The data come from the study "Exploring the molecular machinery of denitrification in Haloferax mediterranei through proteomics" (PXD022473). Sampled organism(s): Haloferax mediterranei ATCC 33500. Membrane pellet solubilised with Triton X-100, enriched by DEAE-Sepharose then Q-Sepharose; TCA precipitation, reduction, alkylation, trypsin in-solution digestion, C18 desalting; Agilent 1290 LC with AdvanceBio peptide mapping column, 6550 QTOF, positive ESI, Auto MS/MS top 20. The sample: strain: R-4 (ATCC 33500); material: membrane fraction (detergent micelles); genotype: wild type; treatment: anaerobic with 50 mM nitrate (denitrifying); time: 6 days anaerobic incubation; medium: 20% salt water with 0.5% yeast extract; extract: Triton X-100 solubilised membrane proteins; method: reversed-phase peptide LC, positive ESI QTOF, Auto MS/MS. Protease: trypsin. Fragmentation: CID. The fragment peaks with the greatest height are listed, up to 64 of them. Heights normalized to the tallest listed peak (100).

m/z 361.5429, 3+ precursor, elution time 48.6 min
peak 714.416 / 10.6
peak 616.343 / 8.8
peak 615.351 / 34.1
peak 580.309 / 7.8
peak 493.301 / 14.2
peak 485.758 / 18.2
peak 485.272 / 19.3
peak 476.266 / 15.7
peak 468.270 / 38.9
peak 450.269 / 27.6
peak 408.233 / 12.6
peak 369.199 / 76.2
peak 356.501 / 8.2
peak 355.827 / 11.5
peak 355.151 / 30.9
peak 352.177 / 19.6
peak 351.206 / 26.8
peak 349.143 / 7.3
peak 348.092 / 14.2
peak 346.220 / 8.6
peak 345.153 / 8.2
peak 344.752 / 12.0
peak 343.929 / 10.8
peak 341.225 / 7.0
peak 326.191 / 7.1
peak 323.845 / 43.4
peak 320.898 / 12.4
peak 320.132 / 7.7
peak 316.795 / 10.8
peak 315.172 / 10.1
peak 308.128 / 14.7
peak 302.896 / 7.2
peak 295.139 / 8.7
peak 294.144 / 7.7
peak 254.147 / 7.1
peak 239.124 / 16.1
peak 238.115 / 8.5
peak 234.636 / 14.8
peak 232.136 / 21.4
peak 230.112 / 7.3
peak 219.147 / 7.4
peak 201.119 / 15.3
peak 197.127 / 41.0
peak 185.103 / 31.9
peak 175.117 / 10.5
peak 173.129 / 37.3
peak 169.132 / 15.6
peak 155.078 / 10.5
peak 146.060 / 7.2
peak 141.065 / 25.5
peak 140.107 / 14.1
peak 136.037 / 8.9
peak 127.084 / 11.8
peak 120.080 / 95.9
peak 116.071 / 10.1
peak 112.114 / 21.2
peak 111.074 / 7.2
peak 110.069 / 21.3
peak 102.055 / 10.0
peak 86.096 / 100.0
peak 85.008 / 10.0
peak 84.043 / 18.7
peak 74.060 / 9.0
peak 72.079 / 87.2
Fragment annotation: 175.117 = y1, 232.136 = y2, 369.199 = y3, 185.103 = y3 2+, 468.270 = y4, 234.636 = y4 2+, 408.233 = y7 2+, 315.172 = y9 3+, 140.107 = b1, 197.127 = b2, 615.351 = b6, 714.416 = b7, 352.177 = y3-NH3, 351.206 = b4-H2O, 450.269 = b5-H2O, 112.114 = a1, 169.132 = a2, 230.112 = internal-GAT, 72.079 = Imm-V, 74.060 = Imm-T, 86.096 = Imm-L/I, 110.069 = Imm-H, 120.080 = Imm-F
What it could be:
1. (+26.02)-LGATVFVHGR (80%)